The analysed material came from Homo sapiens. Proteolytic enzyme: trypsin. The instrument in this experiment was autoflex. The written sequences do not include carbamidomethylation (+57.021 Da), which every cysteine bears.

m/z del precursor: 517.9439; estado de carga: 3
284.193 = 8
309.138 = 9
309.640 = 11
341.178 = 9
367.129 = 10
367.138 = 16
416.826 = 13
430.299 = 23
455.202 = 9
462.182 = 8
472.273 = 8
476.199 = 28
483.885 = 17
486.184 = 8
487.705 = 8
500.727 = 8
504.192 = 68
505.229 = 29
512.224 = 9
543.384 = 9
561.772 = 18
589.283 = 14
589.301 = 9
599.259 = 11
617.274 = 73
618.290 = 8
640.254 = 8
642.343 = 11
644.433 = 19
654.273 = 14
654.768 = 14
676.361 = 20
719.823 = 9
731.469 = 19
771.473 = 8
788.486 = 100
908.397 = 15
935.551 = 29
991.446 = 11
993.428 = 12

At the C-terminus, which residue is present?
Residue: lysine (K).

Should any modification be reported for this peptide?
Nope.

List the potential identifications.
1. DNHHLFGSTLLGIK (0.99)

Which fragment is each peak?
309.138 (b5^2), 367.138 (b3), 430.299 (y4), 476.199 (a4), 486.184 (b4-H2O), 504.192 (b4), 505.229 (b9^2), 543.384 (y5), 561.772 (b10^2), 589.283 (a5), 599.259 (b5-H2O), 617.274 (b5), 644.433 (y6), 731.469 (y7), 771.473 (y8-NH3), 788.486 (y8), 908.397 (b8), 935.551 (y9), 991.446 (b9-H2O)

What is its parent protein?
TBC1 domain family member 23 (TBC1D23, Q9NUY8), residues 293 to 306.

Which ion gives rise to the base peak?
That's y8 at m/z 788.486, in other words the last 8 residues (GSTLLGIK), charge 1+.